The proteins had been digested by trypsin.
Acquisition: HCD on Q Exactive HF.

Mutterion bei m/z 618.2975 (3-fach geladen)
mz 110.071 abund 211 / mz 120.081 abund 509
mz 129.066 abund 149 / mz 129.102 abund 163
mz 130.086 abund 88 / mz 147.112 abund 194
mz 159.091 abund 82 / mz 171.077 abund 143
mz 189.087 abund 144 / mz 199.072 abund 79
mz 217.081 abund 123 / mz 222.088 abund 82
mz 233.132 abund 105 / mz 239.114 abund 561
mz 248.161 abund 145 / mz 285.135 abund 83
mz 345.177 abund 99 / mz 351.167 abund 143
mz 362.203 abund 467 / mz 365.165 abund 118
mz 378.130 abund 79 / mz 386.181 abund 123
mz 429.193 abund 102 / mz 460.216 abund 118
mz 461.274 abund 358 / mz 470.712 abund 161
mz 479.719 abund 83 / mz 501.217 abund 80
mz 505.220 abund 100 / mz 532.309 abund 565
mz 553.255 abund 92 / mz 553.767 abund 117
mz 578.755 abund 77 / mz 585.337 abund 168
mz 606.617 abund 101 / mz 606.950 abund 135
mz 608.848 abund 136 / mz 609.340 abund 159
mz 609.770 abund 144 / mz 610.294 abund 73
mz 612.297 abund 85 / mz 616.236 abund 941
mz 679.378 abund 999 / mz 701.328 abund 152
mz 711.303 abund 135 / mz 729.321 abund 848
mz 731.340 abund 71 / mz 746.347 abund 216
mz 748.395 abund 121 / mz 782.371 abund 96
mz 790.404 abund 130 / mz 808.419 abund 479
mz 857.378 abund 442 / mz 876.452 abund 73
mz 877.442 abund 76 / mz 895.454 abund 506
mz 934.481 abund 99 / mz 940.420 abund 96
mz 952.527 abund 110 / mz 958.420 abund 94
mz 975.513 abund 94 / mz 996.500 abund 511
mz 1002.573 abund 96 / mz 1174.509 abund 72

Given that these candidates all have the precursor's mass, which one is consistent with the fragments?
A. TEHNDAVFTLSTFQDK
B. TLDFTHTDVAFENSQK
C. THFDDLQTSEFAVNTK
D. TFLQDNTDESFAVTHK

C (THFDDLQTSEFAVNTK). Looking at matched b and y ions, we get 1 for A, 3 for B, 20 for C and 3 for D.

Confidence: almost certain, 99%
Peak identities:
110.071 → immonium H
120.081 → immonium F
129.102 → y1-H2O
130.086 → y1-NH3
147.112 → y1
171.077 → internal TS-H2O
189.087 → internal TS
199.072 → internal SE-H2O
217.081 → internal SE
239.114 → b2
248.161 → y2
285.135 → internal HF
345.177 → y3-NH3
362.203 → y3
365.165 → b6++
378.130 → internal FDD
386.181 → b3
429.193 → b7++
461.274 → y4
470.712 → b8-H2O++
479.719 → b8++
532.309 → y5
578.755 → b10-H2O++
612.297 → prec-H2O+++
616.236 → b5
679.378 → y6
701.328 → a6
711.303 → b6-H2O
729.321 → b6
746.347 → b13++
790.404 → y7-H2O
808.419 → y7
857.378 → b7
877.442 → y8-H2O
895.454 → y8
940.420 → b8-H2O
958.420 → b8
996.500 → y9
1174.509 → b10